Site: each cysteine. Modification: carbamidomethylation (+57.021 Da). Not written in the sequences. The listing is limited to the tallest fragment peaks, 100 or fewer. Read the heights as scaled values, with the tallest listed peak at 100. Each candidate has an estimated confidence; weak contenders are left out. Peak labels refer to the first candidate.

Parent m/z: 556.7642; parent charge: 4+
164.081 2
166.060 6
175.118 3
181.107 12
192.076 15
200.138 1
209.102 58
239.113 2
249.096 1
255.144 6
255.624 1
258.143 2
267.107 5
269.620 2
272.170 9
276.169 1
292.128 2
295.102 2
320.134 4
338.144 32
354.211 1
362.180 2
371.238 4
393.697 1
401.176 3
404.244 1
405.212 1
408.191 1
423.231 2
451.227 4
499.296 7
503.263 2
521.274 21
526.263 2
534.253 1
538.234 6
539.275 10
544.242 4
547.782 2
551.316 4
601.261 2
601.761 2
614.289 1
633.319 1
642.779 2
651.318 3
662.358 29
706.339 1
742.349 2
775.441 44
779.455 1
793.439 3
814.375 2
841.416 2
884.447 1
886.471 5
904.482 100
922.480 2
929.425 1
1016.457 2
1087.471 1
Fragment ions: 404.24 y3, 551.32 y4, 793.44 y6, 922.48 y7, 401.18 b3, 538.23 b4, 269.62 b4(2+), 651.32 b5, 814.38 b6, 1087.47 b9, 544.24 b9(2+), 601.26 b10(2+), 258.14 y2-H2O, 503.26 y8-H2O(2+), 642.78 b11-H2O(2+), 276.17 internal FK, 405.21 internal FKE, 601.76 b10(2+) iso1
Ranked matches:
* REDHLYSGENTEEIFKEK [confident, 99%]
Modifications: none; Molecular formula: C96H146N26O35; Calculated mass: 2223.0444 Da; Mass error: -7.5 ppm; Explained intensity: 10%; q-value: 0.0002; From protein: Histidine ammonia-lyase (Fjoh_1109, A5FKY3); Organism: Flavobacterium johnsoniae; Precursor neutral mass: 2223.028 Da; Order not fixed by the main ion series: R1-D3, S7-E9, E13-I14, K16-K18

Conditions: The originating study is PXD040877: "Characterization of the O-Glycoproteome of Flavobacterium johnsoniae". The sample material stems from Flavobacterium johnsoniae UW101. Experimental condition: strain: UW101; material: soluble fraction; extract: SDS-PAGE gel bands, trypsin digest. Protease used: trypsin. Spectra from Orbitrap Fusion Lumos.